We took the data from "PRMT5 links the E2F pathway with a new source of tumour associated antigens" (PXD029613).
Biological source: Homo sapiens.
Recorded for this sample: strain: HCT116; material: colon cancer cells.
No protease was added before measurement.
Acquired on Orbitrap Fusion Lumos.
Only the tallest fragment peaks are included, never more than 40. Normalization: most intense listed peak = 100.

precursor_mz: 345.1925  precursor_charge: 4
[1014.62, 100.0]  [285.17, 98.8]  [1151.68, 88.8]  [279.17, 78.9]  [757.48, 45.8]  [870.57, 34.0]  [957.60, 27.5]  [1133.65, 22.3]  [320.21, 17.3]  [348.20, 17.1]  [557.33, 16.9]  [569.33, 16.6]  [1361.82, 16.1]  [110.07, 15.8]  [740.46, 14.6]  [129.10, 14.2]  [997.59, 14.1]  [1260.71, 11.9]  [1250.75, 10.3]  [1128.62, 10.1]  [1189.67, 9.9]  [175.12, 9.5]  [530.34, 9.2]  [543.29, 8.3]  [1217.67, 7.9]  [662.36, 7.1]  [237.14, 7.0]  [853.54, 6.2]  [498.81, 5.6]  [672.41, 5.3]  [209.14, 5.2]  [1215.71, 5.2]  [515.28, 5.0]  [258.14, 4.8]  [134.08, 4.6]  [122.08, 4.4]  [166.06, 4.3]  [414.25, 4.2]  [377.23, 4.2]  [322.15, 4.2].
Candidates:
1. REKEFKAKEAAA, 90%
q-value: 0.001; From protein: V-type proton ATPase subunit G 1 (ATP6V1G1, O75348); Position in protein: 51-62; Neutral mass: 1376.741 Da
Fragment ions:
mz,ion
1128.62,b9-H2O
1189.67,a10
543.29,b4
1217.67,b10
414.25,b3